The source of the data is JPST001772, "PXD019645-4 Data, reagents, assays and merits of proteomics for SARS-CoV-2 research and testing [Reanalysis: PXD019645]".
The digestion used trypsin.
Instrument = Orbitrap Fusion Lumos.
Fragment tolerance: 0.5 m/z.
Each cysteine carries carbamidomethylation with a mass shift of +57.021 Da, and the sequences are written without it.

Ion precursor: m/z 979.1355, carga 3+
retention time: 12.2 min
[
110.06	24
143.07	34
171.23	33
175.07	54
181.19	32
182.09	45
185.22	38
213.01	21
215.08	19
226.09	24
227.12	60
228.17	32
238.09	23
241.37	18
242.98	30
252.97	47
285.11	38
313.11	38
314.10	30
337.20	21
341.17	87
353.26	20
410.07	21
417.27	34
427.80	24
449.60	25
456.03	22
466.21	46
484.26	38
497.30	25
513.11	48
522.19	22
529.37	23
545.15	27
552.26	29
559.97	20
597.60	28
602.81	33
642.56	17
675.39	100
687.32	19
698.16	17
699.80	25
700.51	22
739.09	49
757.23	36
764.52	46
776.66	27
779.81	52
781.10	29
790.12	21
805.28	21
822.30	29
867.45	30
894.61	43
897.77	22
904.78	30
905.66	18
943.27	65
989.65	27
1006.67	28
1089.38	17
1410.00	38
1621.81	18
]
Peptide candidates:
1. GINQALGALPDKGDLMHDPAMDEELER 0.90
Molecular formula: C123H199N35O44S2
Calculated mass: 2934.3852 Da
Precursor mass error: -0.2 ppm
Bond coverage: 10 of 26
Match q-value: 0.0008
Observed mass: 2934.385 Da
What each peak is:
675.39,y5
943.27,y16^2
175.07,y1
466.21,b5-H2O
285.11,b3
484.26,b5
143.07,a2
417.27,y3
602.81,y10^2
171.23,b2
597.60,b6
545.15,y9^2
110.06,imm(H)
529.37,y4-NH3 or y13^3
1089.38,y9